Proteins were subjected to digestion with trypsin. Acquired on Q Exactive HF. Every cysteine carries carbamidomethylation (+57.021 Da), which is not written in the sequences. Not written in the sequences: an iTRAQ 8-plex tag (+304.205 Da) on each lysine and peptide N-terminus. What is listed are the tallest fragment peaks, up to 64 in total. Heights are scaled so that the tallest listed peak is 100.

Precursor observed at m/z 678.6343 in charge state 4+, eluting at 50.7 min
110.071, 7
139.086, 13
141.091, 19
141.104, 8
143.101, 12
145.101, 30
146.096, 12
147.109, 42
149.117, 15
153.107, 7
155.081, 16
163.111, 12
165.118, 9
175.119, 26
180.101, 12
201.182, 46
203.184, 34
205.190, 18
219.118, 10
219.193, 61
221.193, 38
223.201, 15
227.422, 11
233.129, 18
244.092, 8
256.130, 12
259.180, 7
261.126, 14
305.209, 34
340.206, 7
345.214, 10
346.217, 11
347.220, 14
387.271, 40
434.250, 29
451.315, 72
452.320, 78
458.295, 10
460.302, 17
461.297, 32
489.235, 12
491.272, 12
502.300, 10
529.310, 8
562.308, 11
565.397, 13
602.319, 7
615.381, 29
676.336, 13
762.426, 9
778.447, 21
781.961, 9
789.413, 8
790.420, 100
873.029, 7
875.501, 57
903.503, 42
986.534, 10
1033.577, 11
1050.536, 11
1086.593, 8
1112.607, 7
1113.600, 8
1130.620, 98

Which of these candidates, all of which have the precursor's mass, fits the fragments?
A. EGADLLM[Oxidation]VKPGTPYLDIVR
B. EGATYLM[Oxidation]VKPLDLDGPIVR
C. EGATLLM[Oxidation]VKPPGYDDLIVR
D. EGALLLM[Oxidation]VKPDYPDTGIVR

It's A: EGADLLM[Oxidation]VKPGTPYLDIVR. Counting the matched b and y ions gives 15 for A, 5 for B, 6 for C and 5 for D.

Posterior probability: 0.99
Annotated peaks: 175.119 [y1], 244.092 [internal GAD], 256.130 [internal PGT], 387.271 [y3], 434.250 [b1], 489.235 [internal DLLM[Oxidation]], 491.272 [b2], 502.300 [y4], 562.308 [b3], 602.319 [internal PYLDI], 615.381 [y5], 762.426 [a5], 778.447 [y6], 781.961 [y11++], 790.420 [b5], 875.501 [y7], 903.503 [b6], 1033.577 [y9], 1050.536 [b7], 1112.607 [y10-H2O], 1113.600 [y10-NH3], 1130.620 [y10]